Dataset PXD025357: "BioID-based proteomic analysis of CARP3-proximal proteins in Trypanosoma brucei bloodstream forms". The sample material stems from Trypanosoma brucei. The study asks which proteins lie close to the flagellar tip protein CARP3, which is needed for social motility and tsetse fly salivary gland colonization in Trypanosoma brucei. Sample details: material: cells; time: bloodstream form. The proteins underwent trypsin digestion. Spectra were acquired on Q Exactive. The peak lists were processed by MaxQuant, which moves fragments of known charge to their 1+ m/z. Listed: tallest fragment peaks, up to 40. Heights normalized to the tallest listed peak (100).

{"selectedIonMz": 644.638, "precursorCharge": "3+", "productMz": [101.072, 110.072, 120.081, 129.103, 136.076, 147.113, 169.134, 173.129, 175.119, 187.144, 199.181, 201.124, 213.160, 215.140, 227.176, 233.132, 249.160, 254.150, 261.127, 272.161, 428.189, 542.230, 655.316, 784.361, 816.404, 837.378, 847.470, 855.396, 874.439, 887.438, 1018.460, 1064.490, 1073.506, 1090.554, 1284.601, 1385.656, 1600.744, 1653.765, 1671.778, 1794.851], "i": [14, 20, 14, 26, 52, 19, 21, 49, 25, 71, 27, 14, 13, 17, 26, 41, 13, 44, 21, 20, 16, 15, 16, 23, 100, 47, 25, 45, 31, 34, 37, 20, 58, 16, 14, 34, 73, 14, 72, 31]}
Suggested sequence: M[+15.9949]LASQTATC[+57.0215]ISEEYRR
Estimated probability: 90%
Elemental formula: C78H130N24O29S2; Explained intensity: 33%; Bond coverage: 5 of 15; Protein match: Eukaryotic translation initiation factor 3 subunit 7-like protein (Tb06.26G9.950, Q587A3); Residues whose order the peaks leave open: M1-L2, S4-Q5, A7-R15
Assignments:
- 101.07: immonium Q
- 136.08: immonium Y
- 175.12: y1
- 233.13: a2
- 254.15: LAS-H2O internal
- 261.13: b2
- 272.16: LAS internal
- 1284.60: y10
- 1385.66: y11
- 1600.74: y13
- 1653.77: y14-H2O
- 1671.78: y14